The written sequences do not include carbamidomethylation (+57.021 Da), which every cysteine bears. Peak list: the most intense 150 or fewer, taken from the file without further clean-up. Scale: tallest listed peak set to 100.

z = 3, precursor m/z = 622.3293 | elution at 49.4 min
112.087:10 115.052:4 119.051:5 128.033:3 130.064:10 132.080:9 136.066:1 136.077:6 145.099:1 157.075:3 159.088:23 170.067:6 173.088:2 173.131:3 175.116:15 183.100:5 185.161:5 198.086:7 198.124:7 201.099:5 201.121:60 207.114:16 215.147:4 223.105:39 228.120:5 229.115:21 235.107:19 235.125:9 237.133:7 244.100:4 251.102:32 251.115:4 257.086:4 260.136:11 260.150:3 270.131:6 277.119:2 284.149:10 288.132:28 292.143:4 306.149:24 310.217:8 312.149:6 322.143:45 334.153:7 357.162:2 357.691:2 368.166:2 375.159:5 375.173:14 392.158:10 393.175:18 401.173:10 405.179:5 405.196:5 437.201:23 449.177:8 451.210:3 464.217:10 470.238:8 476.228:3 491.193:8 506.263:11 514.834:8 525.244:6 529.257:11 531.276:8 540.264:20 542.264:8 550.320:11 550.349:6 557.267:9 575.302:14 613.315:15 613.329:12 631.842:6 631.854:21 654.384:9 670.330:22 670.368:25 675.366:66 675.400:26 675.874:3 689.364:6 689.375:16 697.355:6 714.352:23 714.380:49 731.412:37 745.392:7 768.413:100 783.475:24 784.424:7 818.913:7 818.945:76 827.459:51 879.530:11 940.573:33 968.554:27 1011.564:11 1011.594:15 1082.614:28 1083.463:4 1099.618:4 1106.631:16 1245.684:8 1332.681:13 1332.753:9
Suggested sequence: DLTWSYAALLTANNRR - 0.90
Modifications: none
Monoisotopic mass: 1863.9591 Da
Precursor error: +3.7 ppm
Share of listed intensity explained: 45%
Bonds covered: 7 of 15
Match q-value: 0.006
Precursor neutral mass: 1863.966 Da
Order not shown by the fragments: D1-L2, A7-L10, T11-R15
Peak labels: imm(R-17) = 112.087, imm(Y) = 136.077, y1 = 175.116, a2 = 201.121, b2 = 229.115, int(YAA) = 306.149, b3-18 = 312.149, int(SYA) = 322.143, y6-17^2+ = 357.691, int(SYAA) = 393.175, int(TANN) = 401.173, y4-17 = 542.264, y10^2+ = 550.320, y5-17 = 613.315, y11^2+ = 631.854, y12^2+ = 675.366, y12^2+ iso1 = 675.874, y6-17 = 714.352, y6 = 731.412, y13^2+ = 768.413, y14^2+ = 818.945, y7-17 = 827.459, y9-17 = 1011.564, y10-17 = 1082.614, y10 = 1099.618, y11-17 = 1245.684, y12-17 = 1332.681

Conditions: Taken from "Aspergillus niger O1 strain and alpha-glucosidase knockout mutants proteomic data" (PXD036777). The sample was obtained from Aspergillus niger CBS 513.88. Sample conditions: strain: O1; material: culture supernatant (secretome); medium: fermentation medium (glucose, soybean flour, corn steep liquor); extract: in-gel tryptic digest. Peptides were generated by digestion with trypsin. The instrument in this experiment was TripleTOF 5600.